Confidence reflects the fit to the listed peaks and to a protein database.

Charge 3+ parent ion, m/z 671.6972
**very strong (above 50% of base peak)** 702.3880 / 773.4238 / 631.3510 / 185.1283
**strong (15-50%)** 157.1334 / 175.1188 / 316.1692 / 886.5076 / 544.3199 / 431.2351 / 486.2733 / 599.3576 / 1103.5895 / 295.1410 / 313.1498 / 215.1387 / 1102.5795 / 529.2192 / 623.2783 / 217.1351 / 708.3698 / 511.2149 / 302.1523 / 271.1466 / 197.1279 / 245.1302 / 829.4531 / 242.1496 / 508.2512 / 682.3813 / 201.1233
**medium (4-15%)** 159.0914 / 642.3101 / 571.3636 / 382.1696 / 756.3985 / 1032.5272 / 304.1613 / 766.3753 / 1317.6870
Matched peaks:
y1: 175.12
y3: 431.24
y4: 544.32
y5: 631.35
y6: 702.39
y7: 773.42
y8: 886.51
y10: 1102.58
b2: 185.13
b3: 316.17
b5: 486.27
b6: 599.36
y7-17: 756.40
a2: 157.13
a6: 571.36
internal-SL: 201.12
internal-LM-28: 217.14
internal-LQ: 242.15
internal-LM: 245.13
internal-PSQ-18: 295.14
internal-MLG: 302.15
internal-PSQ: 313.15
internal-PSQSEL: 642.31
y10 iso1: 1103.59
Best candidate: ALMLGLPSQSELAASLQQR 0.99
Backbone bonds with an ion: 12 of 18
Protein: Aminopeptidase N (pepN, Q5LPK7)
Position in protein: 593-611
Protein's organism: Ruegeria pomeroyi
Precursor neutral mass: 2012.070 Da
Residues whose order the peaks leave open: A1-L2, L4-G5, P7-Q9, S10-E11

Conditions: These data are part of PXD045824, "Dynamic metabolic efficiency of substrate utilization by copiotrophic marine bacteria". The study covers Alteromonas macleodii and Ruegeria pomeroyi DSS-3. The proteins had been digested by trypsin. Run on Orbitrap Fusion.